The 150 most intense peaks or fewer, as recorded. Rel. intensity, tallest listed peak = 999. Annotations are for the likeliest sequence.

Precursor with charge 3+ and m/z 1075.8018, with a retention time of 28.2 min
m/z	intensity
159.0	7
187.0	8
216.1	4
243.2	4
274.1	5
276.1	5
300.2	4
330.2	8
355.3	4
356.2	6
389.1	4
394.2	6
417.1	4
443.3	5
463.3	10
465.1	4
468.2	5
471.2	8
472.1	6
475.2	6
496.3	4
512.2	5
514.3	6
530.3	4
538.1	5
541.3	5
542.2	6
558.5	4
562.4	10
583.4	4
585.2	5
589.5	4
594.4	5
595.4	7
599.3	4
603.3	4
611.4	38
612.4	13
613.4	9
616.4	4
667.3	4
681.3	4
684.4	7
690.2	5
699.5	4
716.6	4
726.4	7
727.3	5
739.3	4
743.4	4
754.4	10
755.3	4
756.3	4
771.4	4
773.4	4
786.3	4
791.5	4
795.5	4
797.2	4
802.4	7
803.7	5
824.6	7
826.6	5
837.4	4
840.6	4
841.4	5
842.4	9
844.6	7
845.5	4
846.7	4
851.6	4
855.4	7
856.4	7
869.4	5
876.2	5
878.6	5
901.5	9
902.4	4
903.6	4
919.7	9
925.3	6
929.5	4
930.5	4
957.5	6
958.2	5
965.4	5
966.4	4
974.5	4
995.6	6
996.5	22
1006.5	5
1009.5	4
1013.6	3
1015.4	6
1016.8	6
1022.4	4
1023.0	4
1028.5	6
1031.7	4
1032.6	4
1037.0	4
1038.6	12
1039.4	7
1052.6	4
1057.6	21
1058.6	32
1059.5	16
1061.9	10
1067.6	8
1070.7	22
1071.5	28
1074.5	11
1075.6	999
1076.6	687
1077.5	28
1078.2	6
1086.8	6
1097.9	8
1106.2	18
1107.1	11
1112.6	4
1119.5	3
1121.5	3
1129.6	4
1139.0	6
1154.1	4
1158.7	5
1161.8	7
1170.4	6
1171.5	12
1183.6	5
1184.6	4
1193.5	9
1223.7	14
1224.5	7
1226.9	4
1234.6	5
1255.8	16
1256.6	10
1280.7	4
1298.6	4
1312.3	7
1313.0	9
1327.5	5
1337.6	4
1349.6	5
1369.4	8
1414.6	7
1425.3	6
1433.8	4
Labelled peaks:
* 276.1 = y2
* 538.1 = y4
* 667.3 = y5
* 754.4 = y6
* 855.4 = y7
* 1112.6 = y9
* 1298.6 = y11
* 957.5 = y16^2
* 1070.7 = y18^2
* 1106.2 = y19^2
* 1255.8 = y22^2
* 1312.3 = y23^2
* 1369.4 = y24^2
* 187.0 = b2
* 274.1 = b3
* 603.3 = b6
* 773.4 = b8
* 1015.4 = b10
* 1057.6 = b20^2
* 755.3 = y6 isotope
Best match: SVSSQNLGLEAPEEDQKDDAEQTSEM[Oxidation]DEK (firm, 99%)
Mods: oxidation on M26; Theoretical neutral mass: 3224.3787 Da; Matched intensity: 6%; Bond coverage: 16 of 28; Measured neutral mass: 3224.384 Da

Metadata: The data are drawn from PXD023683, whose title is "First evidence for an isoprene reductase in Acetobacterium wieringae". Sample conditions: organism: enrichment culture (Acetobacterium wieringae and Comamonas sp.); material: cells; medium: H2/bicarbonate minimal medium; treatment: no isoprene; time: 10 days. Digestion of the proteins employed trypsin. Fragmentation by HCD; spectra measured on Orbitrap Fusion Lumos. MS2 resolution: low (0.5 m/z tolerance).